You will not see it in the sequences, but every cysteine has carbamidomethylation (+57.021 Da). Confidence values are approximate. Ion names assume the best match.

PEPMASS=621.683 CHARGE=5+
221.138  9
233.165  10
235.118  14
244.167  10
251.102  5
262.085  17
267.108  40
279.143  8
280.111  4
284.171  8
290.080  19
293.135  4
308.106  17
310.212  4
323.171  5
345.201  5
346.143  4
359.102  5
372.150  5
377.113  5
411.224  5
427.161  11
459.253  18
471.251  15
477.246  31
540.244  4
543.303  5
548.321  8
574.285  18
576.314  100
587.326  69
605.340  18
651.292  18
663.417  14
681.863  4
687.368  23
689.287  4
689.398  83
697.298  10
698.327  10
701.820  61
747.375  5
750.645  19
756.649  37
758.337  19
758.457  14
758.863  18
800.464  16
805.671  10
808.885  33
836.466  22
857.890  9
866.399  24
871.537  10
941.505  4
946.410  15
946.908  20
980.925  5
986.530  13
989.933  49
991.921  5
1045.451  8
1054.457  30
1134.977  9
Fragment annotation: {"int. TC": 262.085, "b(2)": 267.108, "int. FC-CO": 280.111, "y(2)": 284.171, "int. CE": 290.080, "int. FC": 308.106, "int. PLV": 310.212, "b(6)++": 345.201, "int. CES-H2O": 359.102, "int. CES": 377.113, "b(4)": 477.246, "a(5)": 548.321, "b(5)": 576.314, "y(10)++": 651.292, "b(6)": 689.398, "y(11)++": 701.820, "y(18)+++": 756.649, "y(19)+++": 805.671, "y(13)++": 808.885, "b(7)": 836.466, "y(14)-NH3++": 857.890, "y(14)++": 866.399, "y(15)++": 946.410, "y(15)++ isotope": 946.908, "y(16)-H2O++": 980.925, "y(16)++": 989.933, "y(17)-H2O++": 1045.451, "y(17)++": 1054.457}
Top hit: HEPLVLFCESCDTLTCRDCQLNAHK with an M+1 precursor
Confidence in the match: 90%
Elemental formula: C128H203N39O43S4
Calculated mass: 3102.3780 Da
Bond coverage: 13 of 24
Protein match: Transcription intermediary factor 1-beta (TRIM28, Q13263)
Residues: 214-238
Order not fixed by the main ion series: H1-E2, P3-L4, T13-L14, C16-A23, H24-K25

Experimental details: Sample origin: Homo sapiens. Experimental condition: strain: U2OS; treatment: hydroxyurea; time: 2 h; extract: His10-SUMO-2 conjugate purification (denaturing). The enzyme used for digestion was trypsin. Ions fragmented via HCD.